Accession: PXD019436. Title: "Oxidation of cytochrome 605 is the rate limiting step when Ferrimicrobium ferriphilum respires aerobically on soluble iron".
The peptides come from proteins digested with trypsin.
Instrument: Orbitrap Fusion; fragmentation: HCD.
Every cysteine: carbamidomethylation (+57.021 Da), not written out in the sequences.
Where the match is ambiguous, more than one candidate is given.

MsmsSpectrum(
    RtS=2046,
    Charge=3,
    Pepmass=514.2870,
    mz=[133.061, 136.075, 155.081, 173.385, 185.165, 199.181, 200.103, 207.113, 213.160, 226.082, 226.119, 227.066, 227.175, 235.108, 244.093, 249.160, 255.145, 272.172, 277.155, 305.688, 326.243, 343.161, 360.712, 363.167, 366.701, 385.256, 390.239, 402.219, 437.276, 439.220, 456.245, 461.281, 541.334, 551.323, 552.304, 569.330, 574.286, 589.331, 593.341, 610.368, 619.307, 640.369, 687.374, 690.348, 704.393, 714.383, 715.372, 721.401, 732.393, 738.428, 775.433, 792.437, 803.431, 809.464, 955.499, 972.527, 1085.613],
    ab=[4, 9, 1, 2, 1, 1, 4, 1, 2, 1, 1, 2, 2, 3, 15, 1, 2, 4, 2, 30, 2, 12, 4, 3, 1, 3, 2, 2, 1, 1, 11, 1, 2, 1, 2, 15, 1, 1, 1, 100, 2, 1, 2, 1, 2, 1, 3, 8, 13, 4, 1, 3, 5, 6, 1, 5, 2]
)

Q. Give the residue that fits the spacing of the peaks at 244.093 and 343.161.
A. Subtraction gives 99.068, which matches the residue mass of valine (V) (99.068).

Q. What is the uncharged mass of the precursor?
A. (m/z − 1.00728) × 3 = 1539.839 Da.

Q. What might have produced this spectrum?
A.
#1 DQVLLYAQPGALPR - 99%

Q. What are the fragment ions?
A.
ion	m/z
y(2)	272.17
y(3)	385.26
y(6)	610.37
y(6)^2	305.69
y(7)	738.43
y(8)	809.46
y(9)	972.53
y(10)	1085.61
b(2)	244.09
b(3)	343.16
b(4)	456.25
b(5)	569.33
b(6)	732.39
b(7)	803.43
y(2)-17	255.15
y(6)-17	593.34
y(7)-17	721.40
y(8)-17	792.44
y(9)-17	955.50
b(2)-18	226.08
b(2)-17	227.07
b(4)-17	439.22
b(5)-18	551.32
b(5)-17	552.30
b(6)-18	714.38
b(6)-17	715.37
a(5)	541.33
a(6)	704.39
a(7)	775.43
internal-PG	155.08
internal-VL-28	185.17
internal-LL-28	199.18
internal-AQ	200.10
internal-YA-28	207.11
internal-VL	213.16
internal-QP	226.12
internal-LL	227.18
internal-YA	235.11
internal-LY-28	249.16
internal-LY	277.16
internal-VLL	326.24
internal-YAQ	363.17
internal-LLY	390.24
Y immonium	136.08